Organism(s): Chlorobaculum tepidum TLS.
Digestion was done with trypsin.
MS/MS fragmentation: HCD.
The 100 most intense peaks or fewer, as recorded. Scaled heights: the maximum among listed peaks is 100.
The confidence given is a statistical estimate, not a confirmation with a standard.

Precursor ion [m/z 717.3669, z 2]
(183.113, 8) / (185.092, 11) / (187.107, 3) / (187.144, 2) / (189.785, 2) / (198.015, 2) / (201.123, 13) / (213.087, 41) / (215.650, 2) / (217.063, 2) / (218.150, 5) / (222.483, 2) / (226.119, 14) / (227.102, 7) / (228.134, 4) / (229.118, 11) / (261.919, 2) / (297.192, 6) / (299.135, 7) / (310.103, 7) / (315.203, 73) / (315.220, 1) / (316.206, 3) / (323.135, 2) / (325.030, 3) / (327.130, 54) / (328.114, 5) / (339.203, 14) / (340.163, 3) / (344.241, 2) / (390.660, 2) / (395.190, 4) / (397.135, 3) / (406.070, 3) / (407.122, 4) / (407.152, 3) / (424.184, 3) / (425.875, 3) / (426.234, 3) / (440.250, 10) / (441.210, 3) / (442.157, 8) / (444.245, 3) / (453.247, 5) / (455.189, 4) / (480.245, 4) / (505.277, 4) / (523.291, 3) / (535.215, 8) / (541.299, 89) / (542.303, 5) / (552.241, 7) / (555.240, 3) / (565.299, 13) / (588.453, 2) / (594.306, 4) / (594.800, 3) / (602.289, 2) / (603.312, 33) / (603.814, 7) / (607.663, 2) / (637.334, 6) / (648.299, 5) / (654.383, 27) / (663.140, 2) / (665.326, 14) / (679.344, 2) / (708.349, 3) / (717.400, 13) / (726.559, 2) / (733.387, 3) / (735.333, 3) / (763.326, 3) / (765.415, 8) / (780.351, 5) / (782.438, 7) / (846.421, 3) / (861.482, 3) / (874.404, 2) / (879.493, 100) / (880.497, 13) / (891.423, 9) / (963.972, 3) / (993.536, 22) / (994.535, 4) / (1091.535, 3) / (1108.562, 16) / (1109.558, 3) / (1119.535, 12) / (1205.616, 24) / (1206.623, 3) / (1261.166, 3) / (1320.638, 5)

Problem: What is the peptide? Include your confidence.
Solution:
1. IDPDNPQLPEPAK: 99%

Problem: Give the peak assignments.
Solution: 218.150: y2 | 315.203: y3 | 444.245: y4 | 541.299: y5 | 654.383: y6 | 782.438: y7 | 879.493: y8 | 440.250: y8++ | 993.536: y9 | 1108.562: y10 | 1205.616: y11 | 603.312: y11++ | 1320.638: y12 | 229.118: b2 | 555.240: b5 | 780.351: b7 | 1119.535: b10 | 297.192: y3-H2O | 426.234: y4-H2O | 523.291: y5-H2O | 765.415: y7-NH3 | 861.482: y8-H2O | 1091.535: y10-NH3 | 594.306: y11-H2O++ | 594.800: y11-NH3++ | 763.326: b7-NH3 | 201.123: a2 | 185.092: internal DP-CO | 213.087: internal DP | 226.119: internal PQ | 227.102: internal PE | 327.130: internal PDN | 328.114: internal DPD | 339.203: internal PQL | 340.163: internal NPQ | 395.190: internal PEPA | 424.184: internal PDNP | 442.157: internal DPDN | 453.247: internal NPQL | 455.189: internal DNPQ | 552.241: internal PDNPQ | 565.299: internal PQLPE | 665.326: internal PDNPQL | 316.206: y3 M+1 | 542.303: y5 M+1 | 603.814: y11++ M+1 | 880.497: y8 M+1 | 994.535: y9 M+1 | 1109.558: y10 M+1 | 1206.623: y11 M+1

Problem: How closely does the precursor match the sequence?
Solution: The theoretical value, m/z 717.3672, yields a relative error of -0.4 ppm.

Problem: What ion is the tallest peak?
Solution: m/z: 879.493 | Ion: y8 | Description: the last 8 residues (PQLPEPAK), charge 1+